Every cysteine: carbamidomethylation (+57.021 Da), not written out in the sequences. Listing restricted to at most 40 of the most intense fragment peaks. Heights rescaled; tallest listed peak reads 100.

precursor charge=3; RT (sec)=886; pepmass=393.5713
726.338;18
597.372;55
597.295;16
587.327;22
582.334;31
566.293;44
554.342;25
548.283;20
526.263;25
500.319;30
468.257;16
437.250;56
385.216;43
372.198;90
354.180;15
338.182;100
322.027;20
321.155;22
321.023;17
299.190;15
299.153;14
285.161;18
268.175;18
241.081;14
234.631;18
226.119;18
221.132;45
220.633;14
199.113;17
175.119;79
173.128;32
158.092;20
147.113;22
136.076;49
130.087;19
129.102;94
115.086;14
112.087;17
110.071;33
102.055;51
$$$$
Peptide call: RQSPLPPQKK [90%]
Theoretical neutral mass: 1177.6931 Da; Backbone bonds with an ion: 4 of 9; Protein's organism: Homo sapiens; Precursor neutral mass: 1177.692 Da; Order taken from the database: R1-S3, P4-L5, P7-K9
Ions assigned: y1 (147.113), y4 (500.319), y5 (597.372), y5 2+ (299.190), b3 (372.198), b5 (582.334), y1-H2O (129.102), y1-NH3 (130.087), a5 (554.342), immonium R-NH3 (112.087)

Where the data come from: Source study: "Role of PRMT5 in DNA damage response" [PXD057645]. Sampled organism(s): Homo sapiens. Protein digestion was performed with trypsin. Instrument and fragmentation method: Orbitrap Exploris 240, HCD.